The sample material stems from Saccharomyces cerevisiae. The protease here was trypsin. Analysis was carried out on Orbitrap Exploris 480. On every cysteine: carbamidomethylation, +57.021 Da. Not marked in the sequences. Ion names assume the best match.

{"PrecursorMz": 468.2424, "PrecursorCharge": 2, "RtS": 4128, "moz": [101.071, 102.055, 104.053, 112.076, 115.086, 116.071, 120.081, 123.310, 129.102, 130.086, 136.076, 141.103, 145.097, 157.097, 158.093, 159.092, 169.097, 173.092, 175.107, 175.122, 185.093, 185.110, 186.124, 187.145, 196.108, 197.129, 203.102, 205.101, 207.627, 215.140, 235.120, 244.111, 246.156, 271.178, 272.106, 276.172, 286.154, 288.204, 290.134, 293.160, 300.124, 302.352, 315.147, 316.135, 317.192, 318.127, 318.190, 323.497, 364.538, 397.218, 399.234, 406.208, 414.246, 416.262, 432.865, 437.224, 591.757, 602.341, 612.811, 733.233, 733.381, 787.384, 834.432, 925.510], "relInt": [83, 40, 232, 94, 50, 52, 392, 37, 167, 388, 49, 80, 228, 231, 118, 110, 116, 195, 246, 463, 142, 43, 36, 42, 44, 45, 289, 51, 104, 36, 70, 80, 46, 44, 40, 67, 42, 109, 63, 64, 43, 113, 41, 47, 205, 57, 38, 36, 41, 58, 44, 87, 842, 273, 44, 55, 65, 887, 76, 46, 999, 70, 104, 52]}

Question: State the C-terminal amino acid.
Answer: Arginine, i.e. R.

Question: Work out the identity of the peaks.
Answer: 288.204 [y2], 416.262 [y3], 602.341 [y4], 733.381 [y5], 834.432 [y6], 203.102 [b2], 158.093 [y1-NH3], 271.178 [y2-NH3], 399.234 [y3-NH3], 293.160 [y4-NH3++], 185.093 [b2-H2O], 316.135 [b3-H2O], 175.107 [a2], 290.134 [int(MW-CO)], 315.147 [int(WQ)], 318.127 [int(MW)], 101.071 [Q immonium], 104.053 [M immonium], 159.092 [W immonium]

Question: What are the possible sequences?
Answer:
* TTMWQIR [99%]

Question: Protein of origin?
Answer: Large ribosomal subunit protein uL29m (MRPL4, P36517), residues 147 to 153.

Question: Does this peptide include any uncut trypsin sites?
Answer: None.

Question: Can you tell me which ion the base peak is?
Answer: The peak at m/z 733.381 is the ion y5, which here means the last 5 residues (MWQIR), charge 1+.